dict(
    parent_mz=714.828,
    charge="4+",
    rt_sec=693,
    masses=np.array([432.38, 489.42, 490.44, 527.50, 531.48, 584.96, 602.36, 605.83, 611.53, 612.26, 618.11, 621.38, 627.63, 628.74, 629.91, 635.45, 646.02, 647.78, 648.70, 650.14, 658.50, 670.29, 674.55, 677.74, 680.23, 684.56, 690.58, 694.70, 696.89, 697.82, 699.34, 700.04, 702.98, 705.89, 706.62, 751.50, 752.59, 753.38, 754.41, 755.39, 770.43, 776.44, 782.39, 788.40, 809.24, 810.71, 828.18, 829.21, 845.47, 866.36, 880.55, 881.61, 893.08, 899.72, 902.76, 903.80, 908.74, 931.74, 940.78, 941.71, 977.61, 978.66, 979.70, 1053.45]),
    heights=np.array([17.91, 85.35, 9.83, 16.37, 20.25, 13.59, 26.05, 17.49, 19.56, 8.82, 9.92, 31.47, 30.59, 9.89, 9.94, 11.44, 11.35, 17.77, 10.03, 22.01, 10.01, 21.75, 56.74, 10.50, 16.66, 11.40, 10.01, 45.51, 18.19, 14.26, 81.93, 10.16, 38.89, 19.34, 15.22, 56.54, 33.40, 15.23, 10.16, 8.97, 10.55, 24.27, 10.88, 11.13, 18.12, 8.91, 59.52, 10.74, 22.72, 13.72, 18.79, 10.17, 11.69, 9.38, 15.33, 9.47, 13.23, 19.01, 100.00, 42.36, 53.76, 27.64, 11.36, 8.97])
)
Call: YPDHM[Oxidation]KQHDFFKSAMPEGYVQER - 70% or YPDHMKQHDFFKSAM[Oxidation]PEGYVQER - 25%
Too few site-determining ions to place the modification firmly.
From protein: Green fluorescent protein (GFP, P42212) | Location: 74-96 | Taxon: Aequorea victoria | Precursor neutral mass: 2855.283 Da
Explained peaks for the first candidate:
mz,ion
432.38,y3
489.42,y8++
527.50,b8++
531.48,y4
584.96,b9++
627.63,b15+++
658.50,b10++
702.98,b17+++
751.50,y6
752.59,y6 M+1
788.40,b6
828.18,y20+++
880.55,y7
881.61,y7 M+1
902.76,y15++
940.78,b15++
977.61,y8
978.66,y8 M+1

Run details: Organism: Chlamydomonas reinhardtii. Experimental condition: material: cells; extract: anti-FLAG co-immunoprecipitate, gel band, in-gel trypsin digest. The proteins had been digested by trypsin. Instrument: LTQ Orbitrap (fragmentation by CID). Fragment masses are of low resolution, good to about 0.5 m/z.